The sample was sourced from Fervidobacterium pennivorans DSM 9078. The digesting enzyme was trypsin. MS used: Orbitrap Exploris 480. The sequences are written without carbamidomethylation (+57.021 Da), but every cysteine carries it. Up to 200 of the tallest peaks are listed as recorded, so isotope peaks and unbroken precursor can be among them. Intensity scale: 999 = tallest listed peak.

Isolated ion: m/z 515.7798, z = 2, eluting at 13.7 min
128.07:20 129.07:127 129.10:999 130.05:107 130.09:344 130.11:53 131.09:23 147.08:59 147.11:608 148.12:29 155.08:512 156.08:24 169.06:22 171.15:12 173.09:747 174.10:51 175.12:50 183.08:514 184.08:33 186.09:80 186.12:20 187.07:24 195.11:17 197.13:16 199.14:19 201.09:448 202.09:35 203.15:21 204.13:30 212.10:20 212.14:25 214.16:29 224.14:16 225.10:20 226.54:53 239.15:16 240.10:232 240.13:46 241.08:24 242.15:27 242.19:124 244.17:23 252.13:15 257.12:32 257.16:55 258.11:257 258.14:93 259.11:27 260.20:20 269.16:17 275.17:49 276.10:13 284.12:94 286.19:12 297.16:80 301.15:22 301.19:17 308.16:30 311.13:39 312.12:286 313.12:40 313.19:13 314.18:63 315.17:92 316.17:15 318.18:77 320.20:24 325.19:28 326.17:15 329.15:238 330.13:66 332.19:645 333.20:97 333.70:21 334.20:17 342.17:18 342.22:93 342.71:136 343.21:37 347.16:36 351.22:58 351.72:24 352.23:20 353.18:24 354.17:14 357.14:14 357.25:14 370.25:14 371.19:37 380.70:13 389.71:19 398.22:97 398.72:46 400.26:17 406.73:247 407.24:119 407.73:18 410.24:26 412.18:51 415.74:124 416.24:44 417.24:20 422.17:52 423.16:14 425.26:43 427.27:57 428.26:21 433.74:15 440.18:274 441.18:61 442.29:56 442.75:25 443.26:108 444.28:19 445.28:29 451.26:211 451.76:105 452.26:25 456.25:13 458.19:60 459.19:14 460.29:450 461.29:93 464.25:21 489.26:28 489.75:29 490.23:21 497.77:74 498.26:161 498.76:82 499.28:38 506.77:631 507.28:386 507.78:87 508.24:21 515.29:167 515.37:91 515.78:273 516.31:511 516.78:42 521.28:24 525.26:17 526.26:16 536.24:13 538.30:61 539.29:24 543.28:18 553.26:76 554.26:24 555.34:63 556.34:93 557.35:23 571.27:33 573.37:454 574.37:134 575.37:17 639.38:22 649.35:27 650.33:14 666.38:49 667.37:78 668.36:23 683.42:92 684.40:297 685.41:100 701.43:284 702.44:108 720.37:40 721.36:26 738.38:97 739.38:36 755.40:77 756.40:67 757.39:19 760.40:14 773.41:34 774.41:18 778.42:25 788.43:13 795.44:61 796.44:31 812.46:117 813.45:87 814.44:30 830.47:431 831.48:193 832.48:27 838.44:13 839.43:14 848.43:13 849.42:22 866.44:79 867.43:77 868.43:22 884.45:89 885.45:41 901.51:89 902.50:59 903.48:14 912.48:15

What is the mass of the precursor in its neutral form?
Neutral mass: 1029.545 Da; formula: (m/z − 1.00728) × 2.

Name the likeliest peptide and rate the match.
EAEQLKGQK (0.99)

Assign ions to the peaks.
mz,ion
147.11,y1
275.17,y2
332.19,y3
460.29,y4
573.37,y5
701.43,y6
351.22,y6++
830.47,y7
415.74,y7++
901.51,y8
451.26,y8++
201.09,b2
330.13,b3
458.19,b4
571.27,b5
884.45,b8
129.10,y1-H2O
130.09,y1-NH3
257.16,y2-H2O
258.14,y2-NH3
314.18,y3-H2O
315.17,y3-NH3
443.26,y4-NH3
684.40,y6-NH3
342.71,y6-NH3++
812.46,y7-H2O
813.45,y7-NH3
406.73,y7-H2O++
442.75,y8-NH3++
183.08,b2-H2O
312.12,b3-H2O
440.18,b4-H2O
553.26,b5-H2O
738.38,b7-H2O
866.44,b8-H2O
173.09,a2
543.28,a5
506.77,parent-H2O++
515.78,parent++
186.09,int. GQ
186.12,int. KG
214.16,int. QL-CO
240.10,int. EQ-H2O
242.15,int. QL
242.19,int. LK
258.11,int. EQ
311.13,int. AEQ-H2O
329.15,int. AEQ
370.25,int. QLK
371.19,int. EQL
427.27,int. QLKG
130.11,y1-H2O isotope
131.09,y1-NH3 isotope
148.12,y1 isotope
174.10,a2 isotope
184.08,b2-H2O isotope
202.09,b2 isotope
259.11,int. EQ isotope
313.12,b3-H2O isotope
316.17,y3-NH3 isotope
333.20,y3 isotope
343.21,y6-NH3++ isotope
351.72,y6++ isotope
407.24,y7-H2O++ isotope
407.73,y7-H2O++ 2nd isotope
416.24,y7++ isotope
441.18,b4-H2O isotope
451.76,y8++ isotope
452.26,y8++ 2nd isotope
459.19,b4 isotope
461.29,y4 isotope
507.28,parent-H2O++ isotope
507.78,parent-H2O++ 2nd isotope
574.37,y5 isotope
575.37,y5 2nd isotope
685.41,y6-NH3 isotope
702.44,y6 isotope
739.38,b7-H2O isotope
831.48,y7 isotope
832.48,y7 2nd isotope
885.45,b8 isotope

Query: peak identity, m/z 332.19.
The signal at m/z 332.19 corresponds to y3, namely the last 3 residues (GQK), charge 1+.